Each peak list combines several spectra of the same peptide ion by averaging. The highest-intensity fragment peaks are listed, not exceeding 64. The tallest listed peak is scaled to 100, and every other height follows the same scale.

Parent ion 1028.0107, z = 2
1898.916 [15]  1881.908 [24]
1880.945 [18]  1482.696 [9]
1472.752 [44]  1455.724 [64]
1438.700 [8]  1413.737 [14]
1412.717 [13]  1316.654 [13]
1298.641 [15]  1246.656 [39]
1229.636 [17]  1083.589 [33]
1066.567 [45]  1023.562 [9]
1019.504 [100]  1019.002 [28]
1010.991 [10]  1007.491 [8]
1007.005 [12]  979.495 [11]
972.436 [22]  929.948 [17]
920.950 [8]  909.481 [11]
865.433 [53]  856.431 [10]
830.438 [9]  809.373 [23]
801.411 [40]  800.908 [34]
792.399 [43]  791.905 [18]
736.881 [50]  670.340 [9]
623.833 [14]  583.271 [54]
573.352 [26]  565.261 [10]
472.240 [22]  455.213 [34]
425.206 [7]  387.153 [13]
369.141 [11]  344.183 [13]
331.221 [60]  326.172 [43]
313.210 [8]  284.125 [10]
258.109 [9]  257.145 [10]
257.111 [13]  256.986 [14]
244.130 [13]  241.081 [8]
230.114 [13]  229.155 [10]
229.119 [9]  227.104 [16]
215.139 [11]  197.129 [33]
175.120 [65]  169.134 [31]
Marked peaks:
m/z 175.120: y(1)+
m/z 331.221: y(2)+
m/z 573.352: y(4)+
m/z 1083.589: y(9)+
m/z 1246.656: y(10)+
m/z 623.833: y(10)++
m/z 1472.752: y(12)+
m/z 736.881: y(12)++
m/z 800.908: y(13)++
m/z 865.433: y(14)++
m/z 929.948: y(15)++
m/z 979.495: y(16)++
m/z 197.129: b(2)+
m/z 326.172: b(3)+
m/z 455.213: b(4)+
m/z 583.271: b(5)+
m/z 809.373: b(7)+
m/z 972.436: b(8)+
m/z 1482.696: b(13)+
m/z 313.210: y(2)-H2O+
m/z 1066.567: y(9)-NH3+
m/z 1229.636: y(10)-NH3+
m/z 1455.724: y(12)-NH3+
m/z 791.905: y(13)-H2O++
m/z 792.399: y(13)-NH3++
m/z 856.431: y(14)-H2O++
m/z 920.950: y(15)-H2O++
m/z 565.261: b(5)-H2O+
m/z 169.134: a(2)+
m/z 1019.002: prec-H2O++
m/z 1019.504: prec-NH3++
m/z 227.104: internal PE
m/z 229.119: internal VE
m/z 230.114: internal EQ-CO
m/z 258.109: internal EQ
m/z 369.141: internal EEQ-H2O
m/z 387.153: internal EEQ
m/z 801.411: y(13)++ isotope
Proposed sequence: PVEEQPEYPGNLELERR
Reliability: 0.99
Other candidates: none in contention
Formula: C89H139N25O31
Monoisotopic mass: 2054.0069 Da
Explained intensity: 78%
Bonds covered: 10 of 16
Residues the ladder does not order: P6-E7, P9-E13, L14-E15

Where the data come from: Sample origin: Escherichia coli. The fragments were produced by HCD.